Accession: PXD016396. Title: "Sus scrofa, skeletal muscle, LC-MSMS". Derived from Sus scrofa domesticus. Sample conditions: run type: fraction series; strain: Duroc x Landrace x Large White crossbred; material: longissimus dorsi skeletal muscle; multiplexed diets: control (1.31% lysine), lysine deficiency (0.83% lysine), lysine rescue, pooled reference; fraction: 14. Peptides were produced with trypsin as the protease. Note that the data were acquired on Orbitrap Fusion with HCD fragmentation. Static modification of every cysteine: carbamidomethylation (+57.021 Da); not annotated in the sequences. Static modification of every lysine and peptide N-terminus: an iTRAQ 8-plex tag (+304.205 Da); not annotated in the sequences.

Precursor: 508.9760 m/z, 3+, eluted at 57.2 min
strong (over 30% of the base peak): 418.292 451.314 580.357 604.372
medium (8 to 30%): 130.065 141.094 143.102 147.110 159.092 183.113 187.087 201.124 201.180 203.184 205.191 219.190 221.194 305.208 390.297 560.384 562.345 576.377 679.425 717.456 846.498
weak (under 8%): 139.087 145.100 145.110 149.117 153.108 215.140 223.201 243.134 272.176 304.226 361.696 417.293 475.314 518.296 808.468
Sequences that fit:
* LWLEVEK - 99%
Modifications: only the fixed ones
Error: -7.3 ppm
Backbone bonds with an ion: 6 of 6
Source protein: Myomesin-3 (MYOM3, A0A4X1VZ22)
Order not fixed by the main ion series: none
Identified fragments: b1 at 418.292, b2 at 604.372, y1 at 451.314, y2 at 580.357, Imm-W at 159.092, b3 at 717.456, a2 at 576.377, b4 at 846.498, y3 at 679.425, y2-H2O at 562.345, a1 at 390.297, internal LE at 243.134, y4 at 808.468, internal LE-CO at 215.140